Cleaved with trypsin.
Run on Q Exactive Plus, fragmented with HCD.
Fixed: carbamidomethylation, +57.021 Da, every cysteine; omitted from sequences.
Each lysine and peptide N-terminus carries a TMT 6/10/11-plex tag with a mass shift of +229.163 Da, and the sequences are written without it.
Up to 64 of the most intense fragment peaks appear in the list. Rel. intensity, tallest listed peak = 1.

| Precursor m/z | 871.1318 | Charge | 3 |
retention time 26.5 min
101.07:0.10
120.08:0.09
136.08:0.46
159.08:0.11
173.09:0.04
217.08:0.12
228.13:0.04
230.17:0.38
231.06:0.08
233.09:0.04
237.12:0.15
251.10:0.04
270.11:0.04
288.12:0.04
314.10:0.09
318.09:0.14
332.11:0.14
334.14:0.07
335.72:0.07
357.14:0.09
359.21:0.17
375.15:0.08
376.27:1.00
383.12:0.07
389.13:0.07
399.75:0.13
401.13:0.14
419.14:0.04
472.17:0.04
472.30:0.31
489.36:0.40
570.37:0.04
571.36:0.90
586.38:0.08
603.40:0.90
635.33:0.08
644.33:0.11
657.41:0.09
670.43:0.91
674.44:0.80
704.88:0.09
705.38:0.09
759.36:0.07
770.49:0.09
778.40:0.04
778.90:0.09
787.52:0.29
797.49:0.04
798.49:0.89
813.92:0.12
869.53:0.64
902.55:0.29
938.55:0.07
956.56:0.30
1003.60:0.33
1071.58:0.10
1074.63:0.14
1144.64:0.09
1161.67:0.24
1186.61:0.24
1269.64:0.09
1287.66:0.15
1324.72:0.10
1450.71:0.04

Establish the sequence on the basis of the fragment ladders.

The precursor sits at m/z 871.1318 with charge 3+, so the neutral mass is 2610.374 Da.

Series: y; read from: C-terminus; start: water plus a proton (19.018):
y1 376.27: +357.25 = K(+229.16)
y2 489.36: +113.09 = L/I
y3 603.40: +114.04 = N
y4 674.44: +71.04 = A
y5 787.52: +113.08 = L/I
y6 902.55: +115.03 = D
y7 1003.60: +101.05 = T
y8 1074.63: +71.03 = A
y9 1161.67: +87.04 = S
y10 1324.72: +163.05 = Y
From the final y ion to the whole peptide (MH+): 1286.66 = an unassigned stretch

For the b series, read from the N-terminus and start from a proton (1.007):
b1 359.21: +358.20 = E with the terminal +229.16
b2 472.30: +113.09 = L/I
b3 571.36: +99.06 = V
b4 670.43: +99.07 = V
b5 798.49: +128.06 = Q
b6 869.53: +71.04 = A
b7 956.56: +87.03 = S
b8 1071.58: +115.02 = tentatively D
b9 1186.61: +115.03 = D
b10 1287.66: +101.05 = T

Putting the steps together: ELVVQAS[115.02]DTYSATDLANLK. This is not a full sequence. Each L may be isoleucine.

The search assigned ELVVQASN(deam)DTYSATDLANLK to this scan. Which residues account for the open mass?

- N(deam): calculated 115.027, observed 115.02
Calculated mass 2610.379 Da; observed 2610.374 Da.

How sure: confident
What each peak is: 376.27 y1 +K; 489.36 y2 +L; 603.40 y3 +N; 674.44 y4 +A; 787.52 y5 +L; 902.55 y6 +D; 1003.60 y7 +T; 1074.63 y8 +A; 1161.67 y9 +S; 1324.72 y10 +Y; 359.21 b1 +E; 472.30 b2 +L; 571.36 b3 +V; 670.43 b4 +V; 798.49 b5 +Q; 869.53 b6 +A; 956.56 b7 +S; 1071.58 b8 +N(deam); 1186.61 b9 +D; 1287.66 b10 +T; 586.38 y3-NH3; 657.41 y4-NH3; 770.49 y5-NH3; 1144.64 y9-NH3; 704.88 y11-NH3++; 938.55 b7-H2O; 159.08 internal AS; 173.09 internal AT; 217.08 internal DT; 228.13 internal VQ; 231.06 internal N(deam)D; 233.09 internal YS-H2O; 251.10 internal YS; 270.11 internal ATD-H2O; 288.12 internal ATD; 314.10 internal N(deam)DT-H2O; 318.09 internal SN(deam)D; 332.11 internal N(deam)DT; 375.15 internal SATD; 389.13 internal ASN(deam)D; 419.14 internal SN(deam)DT; 101.07 imm Q; 136.08 imm Y; 230.17 tag ion; 705.38 y11-NH3++ isotope